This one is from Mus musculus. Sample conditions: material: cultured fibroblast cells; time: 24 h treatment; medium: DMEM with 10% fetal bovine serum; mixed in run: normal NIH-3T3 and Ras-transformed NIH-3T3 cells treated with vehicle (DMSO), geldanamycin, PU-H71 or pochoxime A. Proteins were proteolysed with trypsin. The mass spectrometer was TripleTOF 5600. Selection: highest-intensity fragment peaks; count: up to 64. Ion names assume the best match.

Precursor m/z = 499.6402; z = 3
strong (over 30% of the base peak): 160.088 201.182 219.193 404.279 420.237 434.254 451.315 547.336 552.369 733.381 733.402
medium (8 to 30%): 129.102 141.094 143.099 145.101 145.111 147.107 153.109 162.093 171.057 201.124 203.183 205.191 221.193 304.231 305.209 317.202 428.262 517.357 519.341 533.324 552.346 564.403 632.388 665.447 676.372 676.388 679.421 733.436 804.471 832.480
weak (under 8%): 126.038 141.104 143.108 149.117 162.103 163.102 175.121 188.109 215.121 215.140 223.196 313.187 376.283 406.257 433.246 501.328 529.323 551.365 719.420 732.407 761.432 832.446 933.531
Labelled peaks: 451.315 is y1; 552.369 is y2; 665.447 is y3; 434.254 is b1; 547.336 is b2; 676.388 is b3; 733.402 is b4; 832.480 is b5; 529.323 is b2-H2O; 406.257 is a1; 519.341 is a2; 804.471 is a5; 305.209 is tag ion
Call: [iTRAQ8plex]-ELEGVITK[iTRAQ8plex]
Reliability: 0.99
Alternative assignments: none
Modifications: an iTRAQ 8-plex tag on the N-terminus and an iTRAQ 8-plex tag on K8
Formula: C53[13C]14H117N15[15N]2O20
Precursor error: -5.6 ppm
Bond coverage: 7 of 7
From protein: General vesicular transport factor p115 (Uso1, Q9Z1Z0)
Residues: 619-626
Protein's organism: Mus musculus